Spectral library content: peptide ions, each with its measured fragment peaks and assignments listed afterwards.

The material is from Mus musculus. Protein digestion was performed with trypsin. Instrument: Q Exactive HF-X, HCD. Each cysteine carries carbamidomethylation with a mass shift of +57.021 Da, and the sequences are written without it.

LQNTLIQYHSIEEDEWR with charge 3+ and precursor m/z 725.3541
101.071=5.8 = Imm-Q
104.053=6.5
110.072=11.1 = Imm-H
120.081=13.5
129.102=19.2
130.065=32.1
131.118=21.1
132.081=5.6
136.076=55.6 = Imm-Y
143.118=6.7
147.113=9.9
159.092=63.3 = Imm-W
171.113=6.5
175.119=10.0 = y1
187.087=5.9
192.101=8.2
201.124=11.0
209.104=9.3
215.139=5.8
216.098=6.5
225.123=10.6 = b2-NH3
228.135=6.0
234.145=5.7
237.123=10.7
242.150=28.1 = b2
244.094=6.3
244.164=5.9
246.124=15.2
258.144=5.3
262.086=9.2
265.118=5.2
274.119=22.5
276.157=8.1
303.950=8.3
329.183=6.8 = internal NTL
335.193=9.9
357.663=5.7
361.150=5.3
361.198=7.9 = y2
379.186=10.0
393.182=19.9
438.173=5.8
463.287=10.8
490.239=5.4 = y3
493.238=6.4
494.957=7.1
523.261=8.5
548.613=12.0
551.256=30.6
577.272=8.1
622.301=7.5
631.345=10.1
635.339=6.2
651.309=9.4
679.810=7.0
686.325=5.3
714.320=42.8
715.315=7.0
716.375=15.6
722.370=9.1
738.337=8.0
741.931=28.9
757.362=9.0
773.891=8.4
785.358=85.7
793.410=9.0
802.876=12.2 = y12++
804.389=8.0
813.411=14.0
819.092=5.3
822.416=100.0
851.430=13.6
856.924=10.4
859.408=8.4 = y13++
863.348=5.7 = y6
865.932=78.0
870.439=5.4
875.505=14.5
880.440=25.1
890.403=6.7
898.444=23.5 = b15-H2O++
909.934=7.0 = y14++
949.957=7.2
955.438=6.7
955.924=8.9
958.463=8.8
958.970=35.6
966.964=20.4 = y15++
967.461=39.8 = y15++ iso1
985.477=14.6
986.496=5.9
993.517=24.3
1002.489=47.9
1022.471=5.3 = y16-NH3++
1059.528=5.4
1063.466=11.4 = y8
1106.609=13.7
1200.519=8.2 = y9
1243.667=7.1
1363.598=6.3 = y10
Assignment confidence: secure, 99%